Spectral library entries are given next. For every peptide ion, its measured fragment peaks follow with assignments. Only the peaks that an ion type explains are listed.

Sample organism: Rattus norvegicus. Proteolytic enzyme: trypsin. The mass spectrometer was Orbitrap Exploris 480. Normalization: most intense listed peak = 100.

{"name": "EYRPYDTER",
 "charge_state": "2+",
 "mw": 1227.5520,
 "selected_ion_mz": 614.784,
 "msms": {"136.076": [18, "imm. Y"], "175.119": [100, "y(1)"], "265.118": [7, "a(2)"], "390.680": [7, "y(6)^2"], "405.209": [20, "y(3)"], "449.213": [7, "b(3)"], "550.262": [31, "y(8)^2"], "605.775": [17, "parent-H2O^2"], "780.351": [31, "y(6)"], "824.355": [21, "b(6)"], "925.401": [6, "b(7)"]}}
Conf.: 99%

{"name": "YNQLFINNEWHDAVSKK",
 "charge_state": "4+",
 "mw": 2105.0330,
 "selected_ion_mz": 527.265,
 "msms": {"120.081": [100, "imm. F"], "129.102": [54, "y(1)-H2O"], "136.076": [32, "imm. Y"], "147.113": [28, "y(1)"], "159.092": [14, "imm. W"], "278.114": [8, "b(2)"], "358.135": [4, "internal NNE"], "406.172": [21, "b(3)"], "519.256": [11, "b(4)"], "647.373": [6, "y(6)"], "666.326": [7, "b(5)"], "784.432": [13, "y(7)"], "970.510": [9, "y(8)"], "1327.633": [12, "y(11)"]}}
Conf.: 99%